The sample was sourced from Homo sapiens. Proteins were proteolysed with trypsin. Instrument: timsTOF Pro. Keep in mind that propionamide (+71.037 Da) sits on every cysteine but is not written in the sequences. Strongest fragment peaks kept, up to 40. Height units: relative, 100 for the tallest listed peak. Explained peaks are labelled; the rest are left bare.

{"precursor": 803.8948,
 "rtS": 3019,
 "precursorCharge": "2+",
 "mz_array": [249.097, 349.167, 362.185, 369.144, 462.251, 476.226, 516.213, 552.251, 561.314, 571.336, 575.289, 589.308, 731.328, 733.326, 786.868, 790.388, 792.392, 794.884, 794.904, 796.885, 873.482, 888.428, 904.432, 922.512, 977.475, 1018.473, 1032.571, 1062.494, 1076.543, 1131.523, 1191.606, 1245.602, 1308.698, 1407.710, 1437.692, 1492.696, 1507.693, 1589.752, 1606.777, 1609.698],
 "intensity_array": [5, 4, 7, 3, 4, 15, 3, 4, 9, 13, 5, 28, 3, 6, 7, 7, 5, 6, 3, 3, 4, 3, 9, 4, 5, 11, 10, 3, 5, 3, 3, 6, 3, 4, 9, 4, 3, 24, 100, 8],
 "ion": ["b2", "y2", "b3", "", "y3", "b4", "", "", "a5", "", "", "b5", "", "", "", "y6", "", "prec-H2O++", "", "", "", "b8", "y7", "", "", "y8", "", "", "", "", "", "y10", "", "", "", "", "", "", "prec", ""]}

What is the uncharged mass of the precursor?
First m/z − 1.00728, then × 2: 1605.775 Da.

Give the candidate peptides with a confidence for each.
[-17.0265]-QHLNLNNAEQLCR, probability 0.99